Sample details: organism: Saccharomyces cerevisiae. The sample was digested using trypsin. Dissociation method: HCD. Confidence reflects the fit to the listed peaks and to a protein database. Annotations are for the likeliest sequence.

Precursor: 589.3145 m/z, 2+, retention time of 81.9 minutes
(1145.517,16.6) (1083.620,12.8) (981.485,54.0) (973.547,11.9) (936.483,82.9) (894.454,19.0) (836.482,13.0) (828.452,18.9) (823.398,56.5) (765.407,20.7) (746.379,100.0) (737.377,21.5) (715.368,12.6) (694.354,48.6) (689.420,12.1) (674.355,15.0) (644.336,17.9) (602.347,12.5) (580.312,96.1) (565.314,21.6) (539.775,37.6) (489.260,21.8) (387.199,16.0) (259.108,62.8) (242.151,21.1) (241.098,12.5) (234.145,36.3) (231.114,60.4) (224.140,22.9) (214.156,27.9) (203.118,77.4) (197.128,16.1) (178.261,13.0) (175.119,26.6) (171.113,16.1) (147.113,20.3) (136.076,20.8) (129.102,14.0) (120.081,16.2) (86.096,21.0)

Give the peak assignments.
175.119 y1 +R, 565.314 y4 +NYL, 694.354 y5 +E, 823.398 y6 +E, 936.483 y7 +L, 242.151 b2 +QL, 224.140 b2-18, 214.156 a2, 580.312 precursor-18^2, 86.096 L/I immonium, 136.076 Y immonium

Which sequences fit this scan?
QLLEENYLR
Estimated confidence: very high

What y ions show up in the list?
y1, y4, y5, y6 and y7.

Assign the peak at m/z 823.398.
At m/z 823.398 the ion is y6, which denotes the last 6 residues (EENYLR), charge 1+.

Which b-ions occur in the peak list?
b2.

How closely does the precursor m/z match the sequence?
Error in ppm: +0.5 (calculated m/z 589.3142).